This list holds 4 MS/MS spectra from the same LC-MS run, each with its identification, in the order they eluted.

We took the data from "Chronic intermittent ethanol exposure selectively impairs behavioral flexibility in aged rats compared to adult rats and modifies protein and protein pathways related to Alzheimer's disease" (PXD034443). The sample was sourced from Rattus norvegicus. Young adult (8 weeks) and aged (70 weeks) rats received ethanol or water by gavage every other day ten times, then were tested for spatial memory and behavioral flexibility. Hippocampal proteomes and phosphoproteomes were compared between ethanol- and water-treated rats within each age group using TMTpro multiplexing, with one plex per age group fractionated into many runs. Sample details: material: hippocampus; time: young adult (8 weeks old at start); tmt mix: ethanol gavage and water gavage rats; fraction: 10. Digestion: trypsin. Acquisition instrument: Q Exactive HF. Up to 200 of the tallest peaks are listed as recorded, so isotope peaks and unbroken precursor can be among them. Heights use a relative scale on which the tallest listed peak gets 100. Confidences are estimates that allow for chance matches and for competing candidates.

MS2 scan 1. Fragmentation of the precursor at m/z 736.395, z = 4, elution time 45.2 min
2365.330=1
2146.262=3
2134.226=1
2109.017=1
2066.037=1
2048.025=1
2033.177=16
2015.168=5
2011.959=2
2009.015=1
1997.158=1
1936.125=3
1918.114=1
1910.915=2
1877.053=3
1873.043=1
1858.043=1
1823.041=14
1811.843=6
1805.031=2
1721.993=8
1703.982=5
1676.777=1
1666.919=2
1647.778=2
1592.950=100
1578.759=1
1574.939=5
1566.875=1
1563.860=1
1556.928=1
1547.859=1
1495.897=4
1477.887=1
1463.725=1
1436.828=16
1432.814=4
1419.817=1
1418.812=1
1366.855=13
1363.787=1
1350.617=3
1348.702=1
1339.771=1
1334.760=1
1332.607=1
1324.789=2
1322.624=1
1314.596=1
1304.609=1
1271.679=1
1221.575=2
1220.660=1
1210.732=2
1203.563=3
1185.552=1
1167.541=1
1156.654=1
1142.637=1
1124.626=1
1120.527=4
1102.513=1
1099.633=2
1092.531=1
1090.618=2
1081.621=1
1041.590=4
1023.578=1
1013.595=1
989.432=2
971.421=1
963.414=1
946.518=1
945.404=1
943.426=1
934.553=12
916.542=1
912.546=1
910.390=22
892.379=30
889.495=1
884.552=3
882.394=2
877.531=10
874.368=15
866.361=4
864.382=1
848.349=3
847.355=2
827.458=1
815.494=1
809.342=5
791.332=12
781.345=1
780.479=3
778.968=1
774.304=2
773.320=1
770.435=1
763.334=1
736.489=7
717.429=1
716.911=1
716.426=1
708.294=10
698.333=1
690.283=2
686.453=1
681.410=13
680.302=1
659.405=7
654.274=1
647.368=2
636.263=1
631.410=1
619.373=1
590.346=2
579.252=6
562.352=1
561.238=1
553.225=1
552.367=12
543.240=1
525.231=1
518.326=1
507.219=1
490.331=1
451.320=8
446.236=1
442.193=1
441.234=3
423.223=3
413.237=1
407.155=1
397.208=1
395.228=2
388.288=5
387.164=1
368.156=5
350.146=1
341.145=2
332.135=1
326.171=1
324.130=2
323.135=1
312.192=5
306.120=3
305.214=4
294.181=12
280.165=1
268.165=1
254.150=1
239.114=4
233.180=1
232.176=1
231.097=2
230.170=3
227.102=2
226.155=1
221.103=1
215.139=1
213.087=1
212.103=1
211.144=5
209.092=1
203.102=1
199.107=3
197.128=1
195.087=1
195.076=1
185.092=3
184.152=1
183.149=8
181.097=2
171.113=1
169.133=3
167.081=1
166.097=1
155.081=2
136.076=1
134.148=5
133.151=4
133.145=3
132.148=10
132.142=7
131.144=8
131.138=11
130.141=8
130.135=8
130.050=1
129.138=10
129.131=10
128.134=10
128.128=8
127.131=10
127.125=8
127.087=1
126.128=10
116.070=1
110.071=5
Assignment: HTEPNETTPLTEPEK(+304.21)GPVETK(+304.21) [high, 99%]
Chemical formula: C116[13C]14H210N28[15N]4O44
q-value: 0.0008
Source protein: Neural cell adhesion molecule 1 (Ncam1, P13596)
Protein's organism: Rattus norvegicus
Peak assignments: 110.071 = immonium H | 126.128 = reporter | 127.087 = internal-GP-CO | 127.125 = reporter | 127.131 = reporter | 128.128 = reporter | 128.134 = reporter | 129.131 = reporter | 129.138 = reporter | 130.135 = reporter | 130.141 = reporter | 131.138 = reporter | 131.144 = reporter | 132.142 = reporter | 132.148 = reporter | 133.145 = reporter | 133.151 = reporter | 134.148 = reporter | 155.081 = internal-GP | 169.133 = internal-PV-CO | 171.113 = internal-TP-CO | 181.097 = internal-TP-H2O | 183.149 = internal-PL-CO | 184.152 = internal-PL-CO iso1 | 185.092 = internal-TT-H2O | 197.128 = internal-PV | 199.107 = internal-TP | 203.102 = internal-TT | 209.092 = internal-EP-H2O | 211.144 = internal-PL | 212.103 = internal-PN | 213.087 = internal-TE-H2O | 215.139 = internal-LT | 221.103 = b(2)-H2O | 227.102 = internal-EP | 231.097 = internal-TE | 239.114 = b(2) | 254.150 = internal-GPV | 294.181 = internal-TPL-H2O | 305.214 = whole tag | 312.192 = internal-TPL | 323.135 = internal-EPN-H2O | 326.171 = internal-PVE | 341.145 = internal-EPN | 350.146 = b(3)-H2O | 368.156 = b(3) | 413.237 = internal-TTPL | 441.234 = internal-PLTE | 442.193 = internal-TEPN | 451.320 = y(1) | 490.331 = internal-K(+304.21)G | 543.240 = internal-PNETT | 552.367 = y(2) | 561.238 = b(5)-H2O | 562.352 = internal-EK(+304.21) | 579.252 = b(5) | 619.373 = internal-EK(+304.21)G | 659.405 = internal-PEK(+304.21) | 680.302 = a(6) | 681.410 = y(3) | 686.453 = internal-K(+304.21)GPV | 690.283 = b(6)-H2O | 708.294 = b(6) | 716.426 = internal-PEK(+304.21)G | 717.429 = internal-PEK(+304.21)G iso1 | 780.479 = y(4) | 781.345 = a(7) | 791.332 = b(7)-H2O | 809.342 = b(7) | 877.531 = y(5) | 882.394 = a(8) | 892.379 = b(8)-H2O | 910.390 = b(8) | 912.546 = internal-PEK(+304.21)GPV | 916.542 = y(6)-H2O | 934.553 = y(6) | 989.432 = b(9)-H2O | 1092.531 = a(10) | 1102.513 = b(10)-H2O | 1120.527 = b(10) | 1203.563 = b(11)-H2O | 1221.575 = b(11) | 1322.624 = a(12) | 1332.607 = b(12)-H2O | 1350.617 = b(12) | 1366.855 = y(7) | 1477.887 = y(8)-H2O | 1495.897 = y(8) | 1574.939 = y(9)-H2O | 1592.950 = y(9) | 1703.982 = y(10)-H2O | 1721.993 = y(10) | 1805.031 = y(11)-H2O | 1823.041 = y(11) | 1918.114 = y(12)-H2O | 1936.125 = y(12) | 2009.015 = b(15) | 2015.168 = y(13)-H2O | 2033.177 = y(13) | 2048.025 = b(16)-H2O | 2066.037 = b(16) | 2134.226 = y(14)

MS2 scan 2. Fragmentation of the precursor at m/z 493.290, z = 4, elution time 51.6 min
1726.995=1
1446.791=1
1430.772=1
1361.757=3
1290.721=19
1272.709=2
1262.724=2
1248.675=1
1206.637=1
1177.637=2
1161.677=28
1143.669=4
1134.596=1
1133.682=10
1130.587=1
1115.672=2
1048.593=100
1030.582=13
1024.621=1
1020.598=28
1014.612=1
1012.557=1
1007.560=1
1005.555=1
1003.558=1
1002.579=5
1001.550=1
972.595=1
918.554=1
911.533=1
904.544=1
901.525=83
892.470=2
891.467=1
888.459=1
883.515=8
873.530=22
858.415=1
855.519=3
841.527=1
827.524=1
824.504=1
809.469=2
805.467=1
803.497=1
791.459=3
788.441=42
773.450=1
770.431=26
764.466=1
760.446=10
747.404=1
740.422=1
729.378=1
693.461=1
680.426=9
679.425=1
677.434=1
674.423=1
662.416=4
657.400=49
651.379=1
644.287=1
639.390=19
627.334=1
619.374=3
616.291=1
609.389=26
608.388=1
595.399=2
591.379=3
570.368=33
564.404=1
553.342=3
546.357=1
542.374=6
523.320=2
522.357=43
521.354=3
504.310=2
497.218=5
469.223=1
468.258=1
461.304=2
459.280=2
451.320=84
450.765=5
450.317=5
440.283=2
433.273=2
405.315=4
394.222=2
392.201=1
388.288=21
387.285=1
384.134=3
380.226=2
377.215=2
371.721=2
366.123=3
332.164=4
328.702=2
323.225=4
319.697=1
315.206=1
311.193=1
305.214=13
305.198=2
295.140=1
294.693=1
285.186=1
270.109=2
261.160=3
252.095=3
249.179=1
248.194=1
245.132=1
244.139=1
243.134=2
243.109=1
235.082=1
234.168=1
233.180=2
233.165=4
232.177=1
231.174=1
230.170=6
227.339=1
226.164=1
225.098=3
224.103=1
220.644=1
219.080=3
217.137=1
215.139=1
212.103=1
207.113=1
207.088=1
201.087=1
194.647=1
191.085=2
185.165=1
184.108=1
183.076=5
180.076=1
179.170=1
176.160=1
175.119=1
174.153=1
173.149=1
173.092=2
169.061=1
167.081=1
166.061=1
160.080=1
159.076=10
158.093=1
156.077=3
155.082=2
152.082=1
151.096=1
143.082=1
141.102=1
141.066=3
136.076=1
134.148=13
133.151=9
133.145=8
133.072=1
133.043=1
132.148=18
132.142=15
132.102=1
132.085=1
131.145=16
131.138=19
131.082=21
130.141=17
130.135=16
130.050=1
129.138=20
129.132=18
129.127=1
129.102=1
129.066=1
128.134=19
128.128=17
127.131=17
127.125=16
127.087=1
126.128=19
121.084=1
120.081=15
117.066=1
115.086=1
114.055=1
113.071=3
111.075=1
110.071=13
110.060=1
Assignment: K(+304.21)HSMLFIEASAK(+304.21) [high, 98%]
Chemical formula: C77[13C]14H150N18[15N]4O23S
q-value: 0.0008
Peak assignments: 110.071 = immonium H | 111.075 = immonium H iso1 | 120.081 = immonium F | 121.084 = immonium F iso1 | 126.128 = reporter | 127.125 = reporter | 127.131 = reporter | 128.128 = reporter | 128.134 = reporter | 129.127 = reporter | 129.132 = reporter | 129.138 = reporter | 130.135 = reporter | 130.141 = reporter | 131.082 = internal-AS-CO | 131.138 = reporter | 131.145 = reporter | 132.085 = internal-AS-CO iso1 | 132.142 = reporter | 132.148 = reporter | 133.145 = reporter | 133.151 = reporter | 134.148 = reporter | 141.066 = internal-AS-H2O | 159.076 = internal-AS | 160.080 = internal-AS iso1 | 173.092 = internal-EA-CO | 183.076 = internal-EA-H2O | 191.085 = internal-SM-CO | 201.087 = internal-EA | 207.088 = internal-HS-H2O | 215.139 = internal-IE-CO | 217.137 = internal-ML-CO | 219.080 = internal-SM | 225.098 = internal-HS | 226.164 = y(1) 2+ | 233.165 = internal-LF-CO | 234.168 = internal-LF-CO iso1 | 243.134 = internal-IE | 244.139 = internal-IE iso1 | 245.132 = internal-ML | 261.160 = internal-LF | 305.198 = y(3) 2+ | 305.214 = whole tag | 332.164 = internal-SML | 392.201 = internal-MLF | 405.315 = a(1) | 451.320 = y(1) | 469.223 = internal-HSML | 522.357 = y(2) | 542.374 = a(2) | 553.342 = b(2)-NH3 | 570.368 = b(2) | 591.379 = y(3)-H2O | 609.389 = y(3) | 639.390 = b(3)-H2O | 657.400 = b(3) | 662.416 = y(4)-H2O | 680.426 = y(4) | 760.446 = a(4) | 770.431 = b(4)-H2O | 788.441 = b(4) | 791.459 = y(5)-H2O | 809.469 = y(5) | 873.530 = a(5) | 883.515 = b(5)-H2O | 901.525 = b(5) | 904.544 = y(6)-H2O | 1020.598 = a(6) | 1030.582 = b(6)-H2O | 1048.593 = b(6) | 1133.682 = a(7) | 1143.669 = b(7)-H2O | 1161.677 = b(7) | 1262.724 = a(8) | 1272.709 = b(8)-H2O | 1290.721 = b(8) | 1361.757 = b(9) | 1430.772 = b(10)-H2O

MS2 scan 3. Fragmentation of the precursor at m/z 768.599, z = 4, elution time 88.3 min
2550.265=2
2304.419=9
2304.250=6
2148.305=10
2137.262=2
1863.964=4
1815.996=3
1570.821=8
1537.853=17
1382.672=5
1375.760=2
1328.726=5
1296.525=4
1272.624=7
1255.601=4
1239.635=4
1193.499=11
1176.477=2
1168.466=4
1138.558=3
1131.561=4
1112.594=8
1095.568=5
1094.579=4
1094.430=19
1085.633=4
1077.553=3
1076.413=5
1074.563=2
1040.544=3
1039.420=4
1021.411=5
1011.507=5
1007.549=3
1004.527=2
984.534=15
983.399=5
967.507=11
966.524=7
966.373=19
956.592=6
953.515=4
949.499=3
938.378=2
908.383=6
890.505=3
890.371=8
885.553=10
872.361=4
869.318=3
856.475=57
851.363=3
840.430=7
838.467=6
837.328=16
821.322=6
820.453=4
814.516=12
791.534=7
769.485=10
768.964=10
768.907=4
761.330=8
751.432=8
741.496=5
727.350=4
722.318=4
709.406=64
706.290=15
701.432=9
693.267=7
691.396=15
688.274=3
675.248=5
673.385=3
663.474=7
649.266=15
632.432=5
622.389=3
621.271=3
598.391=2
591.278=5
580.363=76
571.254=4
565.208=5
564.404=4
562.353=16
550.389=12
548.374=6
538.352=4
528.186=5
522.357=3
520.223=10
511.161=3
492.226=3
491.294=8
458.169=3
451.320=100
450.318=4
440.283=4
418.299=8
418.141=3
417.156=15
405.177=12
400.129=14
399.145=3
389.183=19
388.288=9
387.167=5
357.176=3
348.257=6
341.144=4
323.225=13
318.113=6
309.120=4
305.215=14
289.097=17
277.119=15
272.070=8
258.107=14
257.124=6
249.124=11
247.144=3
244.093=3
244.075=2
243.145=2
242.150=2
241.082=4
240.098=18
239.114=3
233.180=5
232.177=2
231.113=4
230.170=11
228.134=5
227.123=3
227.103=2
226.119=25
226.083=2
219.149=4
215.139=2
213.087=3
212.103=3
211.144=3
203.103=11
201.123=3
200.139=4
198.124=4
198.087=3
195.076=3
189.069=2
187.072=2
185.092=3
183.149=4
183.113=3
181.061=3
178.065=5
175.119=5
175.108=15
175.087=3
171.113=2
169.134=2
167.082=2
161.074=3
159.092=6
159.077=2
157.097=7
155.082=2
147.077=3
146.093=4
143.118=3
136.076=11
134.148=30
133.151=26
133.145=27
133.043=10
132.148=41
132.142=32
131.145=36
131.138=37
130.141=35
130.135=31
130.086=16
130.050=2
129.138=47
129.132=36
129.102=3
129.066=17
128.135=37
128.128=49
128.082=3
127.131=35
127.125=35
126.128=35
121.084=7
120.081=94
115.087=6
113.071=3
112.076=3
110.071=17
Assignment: TTPQYMEGMEQVFEQC(+57.02)QQFEEK(+304.21) [high, 99%]
Chemical formula: C126[13C]7H200N30[15N]2O45S3
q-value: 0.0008
Source protein: Protein kinase C and casein kinase substrate in neurons protein 1 (Pacsin1, Q9Z0W5)
Protein's organism: Rattus norvegicus
Peak assignments: 120.081 = immonium F | 121.084 = immonium F iso1 | 126.128 = reporter | 127.125 = reporter | 127.131 = reporter | 128.128 = reporter | 128.135 = reporter | 129.132 = reporter | 129.138 = reporter | 130.135 = reporter | 130.141 = reporter | 131.138 = reporter | 131.145 = reporter | 132.142 = reporter | 132.148 = reporter | 133.043 = immonium C(cam) | 133.145 = reporter | 133.151 = reporter | 134.148 = reporter | 136.076 = immonium Y | 159.077 = internal-EG-CO | 161.074 = internal-GM-CO | 175.108 = a(2) | 185.092 = b(2)-H2O | 187.072 = internal-EG | 189.069 = internal-GM | 198.124 = internal-PQ-CO | 200.139 = internal-QV-CO | 203.103 = b(2) | 219.149 = internal-VF-CO | 226.119 = internal-PQ | 227.123 = internal-PQ iso1 | 228.134 = internal-QV | 240.098 = internal-EQ-H2O | 247.144 = internal-VF | 249.124 = internal-FE-CO | 257.124 = internal-QQ | 258.107 = internal-EQ | 277.119 = internal-FE | 289.097 = internal-QC(+57.02) | 305.215 = whole tag | 318.113 = internal-MEG | 357.176 = internal-EQV | 387.167 = internal-FEQ-H2O | 389.183 = internal-PQY | 400.129 = internal-EQC(+57.02)-H2O | 405.177 = internal-FEQ | 417.156 = internal-QC(+57.02)Q | 418.141 = internal-EQC(+57.02) | 451.320 = y(1) | 520.223 = internal-PQYM | 562.353 = y(2)-H2O | 565.208 = internal-FEQC(+57.02) | 580.363 = y(2) | 591.278 = b(5) | 649.266 = internal-PQYME | 691.396 = y(3)-H2O | 706.290 = internal-PQYMEG | 709.406 = y(3) | 722.318 = b(6) | 838.467 = y(4)-H2O | 851.363 = b(7) | 856.475 = y(4) | 890.371 = b(8)-H2O | 908.383 = b(8) | 966.524 = y(5)-H2O | 967.507 = y(5)-NH3 | 984.534 = y(5) | 1021.411 = b(9)-H2O | 1039.420 = b(9) | 1094.579 = y(6)-H2O | 1095.568 = y(6)-NH3 | 1112.594 = y(6) | 1168.466 = b(10) | 1255.601 = y(7)-NH3 | 1272.624 = y(7) | 1296.525 = b(11) | 1382.672 = y(8)-H2O

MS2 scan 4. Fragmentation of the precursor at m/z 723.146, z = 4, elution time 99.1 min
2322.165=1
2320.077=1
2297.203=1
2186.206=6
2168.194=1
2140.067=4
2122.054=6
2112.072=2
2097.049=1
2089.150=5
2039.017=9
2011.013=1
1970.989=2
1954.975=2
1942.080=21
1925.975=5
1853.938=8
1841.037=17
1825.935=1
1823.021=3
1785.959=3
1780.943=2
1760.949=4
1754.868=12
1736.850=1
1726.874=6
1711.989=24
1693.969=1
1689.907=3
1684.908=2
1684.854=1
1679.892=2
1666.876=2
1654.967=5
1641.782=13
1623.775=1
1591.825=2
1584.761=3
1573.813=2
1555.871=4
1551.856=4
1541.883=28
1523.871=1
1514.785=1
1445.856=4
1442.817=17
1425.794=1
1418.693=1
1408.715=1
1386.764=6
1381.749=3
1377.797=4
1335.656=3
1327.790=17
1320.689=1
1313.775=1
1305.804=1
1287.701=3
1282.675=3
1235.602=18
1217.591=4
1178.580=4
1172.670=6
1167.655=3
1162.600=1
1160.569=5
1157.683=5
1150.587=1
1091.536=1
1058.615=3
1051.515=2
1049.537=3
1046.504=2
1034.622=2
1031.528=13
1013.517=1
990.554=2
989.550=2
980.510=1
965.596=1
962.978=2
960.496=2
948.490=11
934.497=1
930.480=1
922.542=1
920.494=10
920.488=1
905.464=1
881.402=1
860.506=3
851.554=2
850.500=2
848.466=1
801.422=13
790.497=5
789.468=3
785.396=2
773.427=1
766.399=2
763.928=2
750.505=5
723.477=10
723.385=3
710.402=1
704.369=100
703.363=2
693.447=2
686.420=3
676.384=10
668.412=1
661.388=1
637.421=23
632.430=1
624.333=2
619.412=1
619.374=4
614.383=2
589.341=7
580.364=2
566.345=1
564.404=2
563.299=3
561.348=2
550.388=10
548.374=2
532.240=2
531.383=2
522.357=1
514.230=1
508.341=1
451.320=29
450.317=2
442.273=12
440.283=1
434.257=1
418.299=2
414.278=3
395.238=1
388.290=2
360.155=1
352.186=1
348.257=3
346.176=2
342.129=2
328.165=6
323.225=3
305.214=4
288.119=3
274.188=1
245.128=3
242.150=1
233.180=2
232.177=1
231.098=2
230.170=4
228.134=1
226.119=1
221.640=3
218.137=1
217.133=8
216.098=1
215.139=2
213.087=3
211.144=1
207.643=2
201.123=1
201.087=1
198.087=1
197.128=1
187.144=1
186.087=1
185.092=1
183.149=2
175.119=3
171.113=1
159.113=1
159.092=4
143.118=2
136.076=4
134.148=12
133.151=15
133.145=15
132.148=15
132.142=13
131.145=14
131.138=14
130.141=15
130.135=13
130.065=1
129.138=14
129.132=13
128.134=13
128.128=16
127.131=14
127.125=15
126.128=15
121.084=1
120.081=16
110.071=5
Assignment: (+304.21)-HFDPFTEGIVDGIVANTLSVK(+304.21) plus a sodium ion in place of a proton (+21.982 Da), site not determined [fairly high, 90%]
Source protein: 1-phosphatidylinositol 4,5-bisphosphate phosphodiesterase beta-1 (Plcb1, P10687)
Protein's organism: Rattus norvegicus
Peak assignments: 110.071 = immonium H | 120.081 = immonium F | 121.084 = immonium F iso1 | 126.128 = reporter | 127.125 = reporter | 127.131 = reporter | 128.128 = reporter | 128.134 = reporter | 129.132 = reporter | 129.138 = reporter | 130.135 = reporter | 130.141 = reporter | 131.138 = reporter | 131.145 = reporter | 132.142 = reporter | 132.148 = reporter | 133.145 = reporter | 133.151 = reporter | 134.148 = reporter | 143.118 = internal-GI-CO | 171.113 = internal-GI | 185.092 = internal-DP-CO | 186.087 = internal-AN | 187.144 = internal-TL-CO | 197.128 = internal-TL-H2O | 198.087 = internal-NT-H2O | 201.123 = internal-LS | 213.087 = internal-DP | 215.139 = internal-TL | 216.098 = internal-NT | 217.133 = internal-PF-CO | 218.137 = internal-PF-CO iso1 | 221.640 = b(1) 2+ | 231.098 = internal-TE | 245.128 = internal-PF | 288.119 = internal-TEG | 305.214 = whole tag | 328.165 = internal-PFT-H2O | 346.176 = internal-PFT | 360.155 = internal-FDP | 414.278 = a(1) | 442.273 = b(1) | 451.320 = y(1) | 532.240 = internal-PFTEG | 550.388 = y(2) | 561.348 = a(2) | 589.341 = b(2) | 619.412 = y(3)-H2O | 637.421 = y(3) | 704.369 = b(3) | 750.505 = y(4) | 773.427 = a(4) | 801.422 = b(4) | 851.554 = y(5) | 920.494 = a(5) | 930.480 = b(5)-H2O | 948.490 = b(5) | 965.596 = y(6) | 1031.528 = b(6)-H2O | 1049.537 = b(6) | 1150.587 = a(7) | 1160.569 = b(7)-H2O | 1178.580 = b(7) | 1217.591 = b(8)-H2O | 1235.602 = b(8) | 1305.804 = y(10) | 1425.794 = y(11)-NH3 | 1442.817 = y(11) | 1523.871 = y(12)-H2O | 1541.883 = y(12) | 1584.761 = b(11) | 1623.775 = b(12)-H2O | 1641.782 = b(12) | 1654.967 = y(13) | 1693.969 = y(14)-H2O | 1711.989 = y(14) | 1726.874 = a(13) | 1736.850 = b(13)-H2O | 1754.868 = b(13) | 1823.021 = y(15)-H2O | 1825.935 = a(14) | 1841.037 = y(15) | 1853.938 = b(14) | 1942.080 = y(16) | 2011.013 = a(16) | 2039.017 = b(16) | 2089.150 = y(17) | 2112.072 = a(17) | 2122.054 = b(17)-H2O | 2140.067 = b(17) | 2168.194 = y(18)-H2O | 2186.206 = y(18) | 2322.165 = b(19)-H2O